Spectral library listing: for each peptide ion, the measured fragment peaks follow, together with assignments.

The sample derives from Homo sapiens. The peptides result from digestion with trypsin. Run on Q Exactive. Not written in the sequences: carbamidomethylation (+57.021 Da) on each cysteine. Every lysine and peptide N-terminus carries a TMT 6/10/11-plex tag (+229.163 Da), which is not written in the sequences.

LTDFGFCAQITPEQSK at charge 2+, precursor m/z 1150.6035
120.076 0.137
133.038 0.041
133.081 0.038
176.152 0.099
178.243 0.058
188.160 0.133
227.102 0.046 (internal-PE)
230.170 1.000 (cleaved tag)
284.124 0.039
315.259 0.213 (a1)
343.254 0.221 (b1)
360.122 0.055
365.126 0.042 (internal-GFC)
376.276 0.197 (y1)
444.302 0.070 (b2)
454.262 0.039
463.308 0.129 (y2)
559.330 0.552 (b3)
574.342 0.065 (y3-NH3)
591.367 0.109 (y3)
614.294 0.041
706.398 0.108 (b4)
720.411 0.039 (y4)
727.379 0.047
763.419 0.169 (b5)
817.464 0.358 (y5)
874.479 0.048
882.494 0.099 (a6)
910.488 0.087 (b6)
918.511 0.084 (y6)
927.450 0.040
979.511 0.068
1031.595 0.043 (y7)
1042.524 0.081 (a7)
1070.523 0.066 (b7)
1141.553 0.065 (b8)
1158.591 0.056
1269.617 0.078 (b9)
1599.067 0.042
1758.287 0.038
Chance of being right: 99%